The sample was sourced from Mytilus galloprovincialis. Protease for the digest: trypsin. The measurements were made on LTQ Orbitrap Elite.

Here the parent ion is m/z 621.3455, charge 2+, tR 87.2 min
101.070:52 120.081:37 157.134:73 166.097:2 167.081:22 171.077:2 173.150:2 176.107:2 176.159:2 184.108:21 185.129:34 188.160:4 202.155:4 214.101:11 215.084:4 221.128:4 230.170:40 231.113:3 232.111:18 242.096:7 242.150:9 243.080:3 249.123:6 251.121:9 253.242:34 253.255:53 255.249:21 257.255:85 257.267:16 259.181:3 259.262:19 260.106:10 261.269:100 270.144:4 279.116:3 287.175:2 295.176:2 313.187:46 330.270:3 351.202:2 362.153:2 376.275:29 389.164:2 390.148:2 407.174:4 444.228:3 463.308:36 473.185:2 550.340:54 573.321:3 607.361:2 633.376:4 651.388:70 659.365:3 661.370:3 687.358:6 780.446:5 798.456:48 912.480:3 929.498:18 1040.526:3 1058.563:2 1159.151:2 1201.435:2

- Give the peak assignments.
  {"y1 +K(tmt)": 376.275, "y2 +S": 463.308, "y3 +S": 550.340, "y4 +T": 651.388, "y5 +F": 798.456, "y6 +M": 929.498, "b2 +AI": 185.129, "b3 +Q": 313.187, "b4 +M": 444.228, "y4-H2O": 633.376, "y5-H2O": 780.446, "y7-NH3": 1040.526, "b3-H2O": 295.176, "a2": 157.134, "internal-FT-CO": 221.128, "internal-FT-H2O": 231.113, "internal-QM-CO": 232.111, "internal-IQ": 242.150, "internal-FT": 249.123, "internal-MF-CO": 251.121, "internal-QM": 260.106, "internal-MF": 279.116, "internal-QMF": 407.174, "immonium Q": 101.070, "immonium F": 120.081, "whole tag": 230.170}

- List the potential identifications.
  * AIQMFTSSK(tmt): confident

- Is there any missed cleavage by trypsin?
  It has none.

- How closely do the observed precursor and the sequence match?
  The mass error is +6.1 ppm, as the calculated m/z is 621.3417.

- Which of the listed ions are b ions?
  b2, b3 and b4.

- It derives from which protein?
  VWFA domain-containing protein (MGAL_10B085500, A0A8B6GSG4), residues 214 to 222.